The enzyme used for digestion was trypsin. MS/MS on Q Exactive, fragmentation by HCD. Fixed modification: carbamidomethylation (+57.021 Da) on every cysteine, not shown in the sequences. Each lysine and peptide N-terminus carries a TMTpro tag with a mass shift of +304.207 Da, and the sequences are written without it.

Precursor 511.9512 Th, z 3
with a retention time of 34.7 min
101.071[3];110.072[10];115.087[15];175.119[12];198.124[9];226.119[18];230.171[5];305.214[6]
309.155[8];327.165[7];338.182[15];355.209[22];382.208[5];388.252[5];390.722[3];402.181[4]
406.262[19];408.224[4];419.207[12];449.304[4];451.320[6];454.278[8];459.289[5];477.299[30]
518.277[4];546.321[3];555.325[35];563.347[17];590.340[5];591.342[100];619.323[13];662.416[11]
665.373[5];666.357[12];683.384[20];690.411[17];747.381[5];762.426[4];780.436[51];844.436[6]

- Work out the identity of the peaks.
  b3 at 591.342; y7-CH4SO at 780.436; y5-CH4SO at 555.325; b2 at 477.299; y3-CH4SO at 355.209; y6-CH4SO at 683.384; b1 at 406.262; internal PQ at 226.119; b4 at 690.411; a3 at 563.347; y5 at 619.323; y3 at 419.207; y1 at 175.119; a4 at 662.416; internal PQ-CO at 198.124; y4-CH4SO at 454.278; internal PQT-H2O at 309.155; internal PQT at 327.165; intact tag at 305.214; y7 at 844.436; y6 at 747.381; internal ANVP at 382.208; b2-H2O at 459.289; a2 at 449.304; y3-NH3 at 402.181; y4 at 518.277; immonium Q at 101.071

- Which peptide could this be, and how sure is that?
  TANVPQTVPM[Oxidation]R
Reliability: confident, 99%